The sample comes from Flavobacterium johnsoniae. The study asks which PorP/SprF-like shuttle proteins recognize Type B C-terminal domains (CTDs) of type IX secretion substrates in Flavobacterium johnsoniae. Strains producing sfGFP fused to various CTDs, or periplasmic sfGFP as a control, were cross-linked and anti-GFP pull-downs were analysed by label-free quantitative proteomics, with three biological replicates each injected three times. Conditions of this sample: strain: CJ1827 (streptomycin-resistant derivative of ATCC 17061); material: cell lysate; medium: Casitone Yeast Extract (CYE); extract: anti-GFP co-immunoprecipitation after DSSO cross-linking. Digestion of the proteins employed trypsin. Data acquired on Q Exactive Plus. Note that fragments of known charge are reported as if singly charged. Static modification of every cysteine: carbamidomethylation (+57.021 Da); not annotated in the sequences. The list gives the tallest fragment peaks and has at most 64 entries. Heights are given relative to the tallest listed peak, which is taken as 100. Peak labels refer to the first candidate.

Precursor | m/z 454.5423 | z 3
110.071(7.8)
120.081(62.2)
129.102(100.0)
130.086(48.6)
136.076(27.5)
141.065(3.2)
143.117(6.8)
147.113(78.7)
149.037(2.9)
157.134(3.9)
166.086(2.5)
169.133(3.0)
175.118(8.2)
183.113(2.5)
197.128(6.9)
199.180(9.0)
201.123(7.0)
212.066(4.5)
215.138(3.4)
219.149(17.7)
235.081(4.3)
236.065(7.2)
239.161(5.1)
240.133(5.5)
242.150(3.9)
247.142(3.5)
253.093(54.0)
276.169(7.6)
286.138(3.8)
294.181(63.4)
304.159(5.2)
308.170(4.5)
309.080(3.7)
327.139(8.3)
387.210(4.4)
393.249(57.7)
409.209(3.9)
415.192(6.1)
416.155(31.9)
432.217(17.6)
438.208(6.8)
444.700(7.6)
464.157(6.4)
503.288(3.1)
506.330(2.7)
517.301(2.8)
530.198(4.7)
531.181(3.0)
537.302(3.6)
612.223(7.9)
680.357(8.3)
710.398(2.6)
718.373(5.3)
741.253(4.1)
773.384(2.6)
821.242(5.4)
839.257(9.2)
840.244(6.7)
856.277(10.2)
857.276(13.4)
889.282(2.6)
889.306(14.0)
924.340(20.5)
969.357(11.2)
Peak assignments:
ion	m/z
immonium H	110.071
immonium F	120.081
y1-H2O+	129.102
y1-NH3+	130.086
immonium Y	136.076
y1+	147.113
y3++	197.128
NN(-nh3) internal	212.066
VF-CO internal	219.149
b2-H2O+	235.081
VF internal	247.142
b2+	253.093
y2-H2O+	276.169
y2+	294.181
y3+	393.249
b3+	416.155
y4+	506.330
b4+	530.198
y6+	718.373
b6+	741.253
b7-NH3+	839.257
b7+	856.277
b8+	969.357
Proposed sequence: DHYNNN(-nh3)DIVFK
How sure: 55%
Other possibilities: DHYNN(-nh3)NDIVFK, 20%
The site of the modification is ambiguous.